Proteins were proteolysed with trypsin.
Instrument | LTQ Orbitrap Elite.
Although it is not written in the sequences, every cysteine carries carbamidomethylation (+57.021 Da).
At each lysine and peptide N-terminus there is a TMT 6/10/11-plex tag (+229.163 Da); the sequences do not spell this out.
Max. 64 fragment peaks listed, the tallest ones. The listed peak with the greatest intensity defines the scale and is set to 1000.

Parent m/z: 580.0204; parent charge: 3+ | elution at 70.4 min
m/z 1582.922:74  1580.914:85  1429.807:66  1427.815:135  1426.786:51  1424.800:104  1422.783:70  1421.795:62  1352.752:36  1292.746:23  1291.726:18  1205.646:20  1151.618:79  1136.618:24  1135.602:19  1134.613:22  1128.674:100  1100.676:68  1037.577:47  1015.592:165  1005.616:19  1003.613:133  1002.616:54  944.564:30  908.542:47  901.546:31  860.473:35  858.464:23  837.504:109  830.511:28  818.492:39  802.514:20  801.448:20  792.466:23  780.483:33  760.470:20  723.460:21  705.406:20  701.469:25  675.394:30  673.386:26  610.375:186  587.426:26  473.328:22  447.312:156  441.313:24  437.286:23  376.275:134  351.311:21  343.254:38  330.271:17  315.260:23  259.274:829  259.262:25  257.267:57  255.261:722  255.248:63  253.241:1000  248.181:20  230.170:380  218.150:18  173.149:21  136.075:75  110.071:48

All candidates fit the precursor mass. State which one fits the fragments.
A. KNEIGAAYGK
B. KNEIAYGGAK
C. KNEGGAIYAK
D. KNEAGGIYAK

Select D (KNEAGGIYAK). Matched b and y ions stand at 7 for A, 9 for B, 14 for C and 16 for D.

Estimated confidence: high
Fragment matches:
136.075: immonium Y
230.170: intact tag
376.275: y1+
447.312: y2+
587.426: b1+
610.375: y3+
701.469: b2+
723.460: y4+
780.483: y5+
802.514: a3+
830.511: b3+
837.504: y6+
901.546: b4+
908.542: y7+
1015.592: b6+
1037.577: y8+
1100.676: a7+
1128.674: b7+
1151.618: y9+
1291.726: b8+